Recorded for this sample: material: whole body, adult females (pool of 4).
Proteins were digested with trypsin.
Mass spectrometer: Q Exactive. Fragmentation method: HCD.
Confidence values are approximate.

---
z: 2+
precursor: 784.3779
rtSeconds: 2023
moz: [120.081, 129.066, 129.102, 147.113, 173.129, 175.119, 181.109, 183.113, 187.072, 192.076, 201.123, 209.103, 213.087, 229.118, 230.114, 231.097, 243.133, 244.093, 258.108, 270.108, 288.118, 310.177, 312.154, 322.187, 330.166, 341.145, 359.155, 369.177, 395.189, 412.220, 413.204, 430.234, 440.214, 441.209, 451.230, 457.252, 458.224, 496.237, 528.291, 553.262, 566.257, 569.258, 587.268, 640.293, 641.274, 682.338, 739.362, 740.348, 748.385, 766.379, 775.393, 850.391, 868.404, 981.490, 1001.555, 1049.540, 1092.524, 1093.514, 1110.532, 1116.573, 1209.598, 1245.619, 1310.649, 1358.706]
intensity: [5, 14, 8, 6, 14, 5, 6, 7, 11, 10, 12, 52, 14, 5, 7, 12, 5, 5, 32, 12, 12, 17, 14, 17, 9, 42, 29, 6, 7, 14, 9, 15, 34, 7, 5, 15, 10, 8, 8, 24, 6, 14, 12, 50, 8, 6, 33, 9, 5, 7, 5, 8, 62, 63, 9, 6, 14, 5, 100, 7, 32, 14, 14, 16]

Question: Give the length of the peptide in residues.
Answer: Peptide length = 15 residues.

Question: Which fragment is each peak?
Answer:
| m/z | ion |
|---|---|
| 147.113 | y(1) +K |
| 310.177 | y(2) +Y |
| 496.237 | y(4) +GE |
| 553.262 | y(5) +G |
| 640.293 | y(6) +S |
| 739.362 | y(7) +V |
| 868.404 | y(8) +E |
| 981.490 | y(9) +I |
| 1110.532 | y(10) +E |
| 1209.598 | y(11) +V |
| 1310.649 | y(12) +T |
| 129.066 | b(2) +AG |
| 258.108 | b(3) +E |
| 359.155 | b(4) +T |
| 458.224 | b(5) +V |
| 587.268 | b(6) +E |
| 129.102 | y(1)-H2O |
| 850.391 | y(8)-H2O |
| 1092.524 | y(10)-H2O |
| 1093.514 | y(10)-NH3 |
| 740.348 | y(14)-NH3++ |
| 341.145 | b(4)-H2O |
| 440.214 | b(5)-H2O |
| 569.258 | b(6)-H2O |
| 682.338 | b(7)-H2O |
| 230.114 | a(3) |
| 173.129 | int. TV-CO |
| 183.113 | int. TV-H2O |
| 187.072 | int. GE |
| 201.123 | int. TV |
| 213.087 | int. ET-H2O |
| 229.118 | int. VE |
| 231.097 | int. ET |
| 243.133 | int. EI |
| 244.093 | int. GGE |
| 270.108 | int. GET-H2O |
| 288.118 | int. GET |
| 312.154 | int. ETV-H2O |
| 330.166 | int. ETV |

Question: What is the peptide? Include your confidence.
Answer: AGETVEIEVSGGEYK (confidence 99%)

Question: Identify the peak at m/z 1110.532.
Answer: The signal at m/z 1110.532 is annotated y(10): the last 10 residues (EIEVSGGEYK), charge 1+.

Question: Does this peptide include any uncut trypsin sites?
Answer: There are none.